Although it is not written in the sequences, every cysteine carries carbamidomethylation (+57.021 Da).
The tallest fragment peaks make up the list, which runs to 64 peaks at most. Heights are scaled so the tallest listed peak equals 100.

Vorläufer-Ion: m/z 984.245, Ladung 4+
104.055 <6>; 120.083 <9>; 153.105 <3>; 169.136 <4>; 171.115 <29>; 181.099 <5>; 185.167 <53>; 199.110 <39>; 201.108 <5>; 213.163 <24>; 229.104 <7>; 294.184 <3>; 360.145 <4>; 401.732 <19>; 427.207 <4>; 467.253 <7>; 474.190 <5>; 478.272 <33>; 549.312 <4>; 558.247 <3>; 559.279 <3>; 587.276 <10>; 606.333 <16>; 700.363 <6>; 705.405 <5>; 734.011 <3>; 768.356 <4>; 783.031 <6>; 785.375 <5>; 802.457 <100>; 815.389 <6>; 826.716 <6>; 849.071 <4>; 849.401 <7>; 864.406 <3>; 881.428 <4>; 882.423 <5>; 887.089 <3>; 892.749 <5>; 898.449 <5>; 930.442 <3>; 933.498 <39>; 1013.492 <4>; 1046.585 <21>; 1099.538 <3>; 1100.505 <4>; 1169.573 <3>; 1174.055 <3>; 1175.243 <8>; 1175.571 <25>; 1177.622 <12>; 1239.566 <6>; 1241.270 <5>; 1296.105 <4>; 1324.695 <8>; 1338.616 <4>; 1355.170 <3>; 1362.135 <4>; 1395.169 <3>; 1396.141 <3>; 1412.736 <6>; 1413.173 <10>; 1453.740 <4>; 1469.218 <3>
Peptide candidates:
  VLPTPMMNIIN(deam)GGSHADNKVDFQEFMIMPVGAPSFK | likely
  VLPTPMMNIINGGSHADN(deam)KVDFQEFMIMPVGAPSFK | unlikely
Protein match: Enolase (eno, A0A2R7ZY60) | Residues: 141-176 | Neutral mass: 3932.951 Da
Peak identities (top candidate): y2 294.184, y4 478.272, y5 549.312, y6 606.333, y7 705.405, y8 802.457, y8 2+ 401.732, y9 933.498, y9 2+ 467.253, y10 1046.585, y11 1177.622, y12 1324.695, y13 1453.740, y25 2+ 1355.170, y27 2+ 1469.218, y32 3+ 1175.243, y34 3+ 1241.270, b2 213.163, a2 185.167, int. PT-CO 171.115, int. PT-H2O 181.099, int. PT 199.110, int. PM-CO 201.108, int. PM 229.104, int. PMM 360.145, int. PTPM 427.207, int. PMMN 474.190, int. PTPMM 558.247, int. PMMNI 587.276, int. PMMNII 700.363, imm. M 104.055, imm. F 120.083, y32 3+ isotope 1175.571

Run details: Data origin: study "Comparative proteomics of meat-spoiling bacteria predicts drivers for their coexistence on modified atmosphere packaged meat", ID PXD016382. The sample: material: bacterial cells; medium: meat simulation medium; time: exponential growth phase. Enzyme used for proteolysis: trypsin. Spectra were recorded on Q Exactive HF-X using HCD fragmentation.